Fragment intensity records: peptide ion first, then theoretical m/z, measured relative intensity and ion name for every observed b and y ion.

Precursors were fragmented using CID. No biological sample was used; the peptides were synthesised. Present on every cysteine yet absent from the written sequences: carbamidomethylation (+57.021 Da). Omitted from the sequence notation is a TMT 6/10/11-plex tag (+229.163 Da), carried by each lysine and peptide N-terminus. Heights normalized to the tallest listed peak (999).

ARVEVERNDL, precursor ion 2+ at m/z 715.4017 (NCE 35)
```
m/z 457.308: 30 (b2)
m/z 517.273: 90 (y4)
m/z 535.319: 90 (b7^2)
m/z 556.377: 10 (b3)
m/z 592.341: 110 (b8^2)
m/z 649.854: 999 (b9^2)
m/z 685.419: 250 (b4)
m/z 745.384: 80 (y6)
m/z 874.427: 10 (y7)
m/z 913.530: 110 (b6)
m/z 973.495: 30 (y8)
```

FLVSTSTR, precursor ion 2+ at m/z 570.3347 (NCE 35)
```
m/z 175.119: 210 (y1)
m/z 276.167: 80 (y2)
m/z 363.199: 80 (y3)
m/z 377.239: 719 (b1)
m/z 464.246: 180 (y4)
m/z 490.323: 999 (b2)
m/z 551.278: 639 (y5)
m/z 589.391: 829 (b3)
m/z 650.347: 639 (y6)
m/z 676.423: 569 (b4)
m/z 763.431: 959 (y7)
m/z 777.471: 699 (b5)
m/z 864.503: 410 (b6)
m/z 965.551: 330 (b7)
```

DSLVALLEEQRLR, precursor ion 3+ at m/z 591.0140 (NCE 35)
```
m/z 175.119: 90 (y1)
m/z 286.685: 589 (y4^2)
m/z 288.203: 120 (y2)
m/z 345.197: 90 (b1)
m/z 351.206: 300 (y5^2)
m/z 415.728: 110 (y6^2)
m/z 432.229: 50 (b2)
m/z 444.304: 20 (y3)
m/z 472.270: 140 (y7^2)
m/z 528.812: 80 (y8^2)
m/z 545.313: 310 (b3)
m/z 564.330: 80 (y9^2)
m/z 572.363: 100 (y4)
m/z 613.864: 60 (y10^2)
m/z 644.382: 460 (b4)
m/z 670.406: 60 (y11^2)
m/z 701.405: 80 (y5)
m/z 713.922: 599 (y12^2)
m/z 715.419: 939 (b5)
m/z 742.420: 999 (b11^2)
m/z 798.962: 539 (b12^2)
m/z 828.503: 629 (b6)
m/z 830.448: 110 (y6)
m/z 941.587: 90 (b7)
m/z 943.532: 40 (y7)
m/z 1056.616: 20 (y8)
m/z 1070.630: 140 (b8)
m/z 1199.672: 160 (b9)
```